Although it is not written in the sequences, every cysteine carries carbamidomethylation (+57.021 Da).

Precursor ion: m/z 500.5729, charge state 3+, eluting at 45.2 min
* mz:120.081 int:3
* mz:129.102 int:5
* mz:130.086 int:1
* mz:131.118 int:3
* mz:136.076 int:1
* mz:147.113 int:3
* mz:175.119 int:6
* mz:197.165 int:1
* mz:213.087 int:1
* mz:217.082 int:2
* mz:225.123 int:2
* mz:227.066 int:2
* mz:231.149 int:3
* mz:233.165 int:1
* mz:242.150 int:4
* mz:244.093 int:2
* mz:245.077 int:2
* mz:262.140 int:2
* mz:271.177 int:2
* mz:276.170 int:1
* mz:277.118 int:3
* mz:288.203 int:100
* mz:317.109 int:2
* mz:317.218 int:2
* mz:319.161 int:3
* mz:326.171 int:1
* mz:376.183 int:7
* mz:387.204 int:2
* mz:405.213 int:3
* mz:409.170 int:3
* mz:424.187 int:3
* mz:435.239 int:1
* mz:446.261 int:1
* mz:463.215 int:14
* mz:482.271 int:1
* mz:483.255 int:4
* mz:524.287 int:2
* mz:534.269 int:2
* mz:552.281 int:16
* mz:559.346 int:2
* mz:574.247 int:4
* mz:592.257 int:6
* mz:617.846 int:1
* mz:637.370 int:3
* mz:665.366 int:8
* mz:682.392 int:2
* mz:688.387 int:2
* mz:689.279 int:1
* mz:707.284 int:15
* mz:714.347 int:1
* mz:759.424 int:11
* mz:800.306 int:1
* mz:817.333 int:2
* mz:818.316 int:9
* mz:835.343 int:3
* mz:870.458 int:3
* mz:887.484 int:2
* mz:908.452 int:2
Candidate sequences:
- KFEFIQDESGGDK, firm
Calculated monoisotopic mass: 1498.6940 Da | Mass error: +1.9 ppm | Share of listed intensity explained: 43% | Bond coverage: 11 of 12 | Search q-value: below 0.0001 | Observed mass: 1498.697 Da
Ion assignments: b4 = 552.281, y7 = 707.284, y5 = 463.215, y8-NH3 = 818.316, b5 = 665.366, y4 = 376.183, y6 = 592.257, y1-H2O = 129.102, y6-H2O = 574.247, y1 = 147.113, imm F = 120.081, y8 = 835.343, a5 = 637.370, b3 = 405.213, y3 = 319.161, y8-H2O++ = 409.170, int FEF = 424.187, b3-H2O = 387.204, y2 = 262.140, a4 = 524.287, int SGGD = 317.109, b4-H2O = 534.269, b7 = 908.452, y8-H2O = 817.333, b2 = 276.170, y1-NH3 = 130.086, y7-H2O = 689.279

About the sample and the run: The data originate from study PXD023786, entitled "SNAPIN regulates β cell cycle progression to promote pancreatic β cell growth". Organism of origin: Mus musculus. Recorded for this sample: strain: Min6; material: pancreatic beta cell line cells; treatment: anti-Flag pull-down; extract: Flag immunoprecipitation eluate. Protease for the digest: trypsin. Instrument = Orbitrap Fusion Lumos; fragmentation = HCD.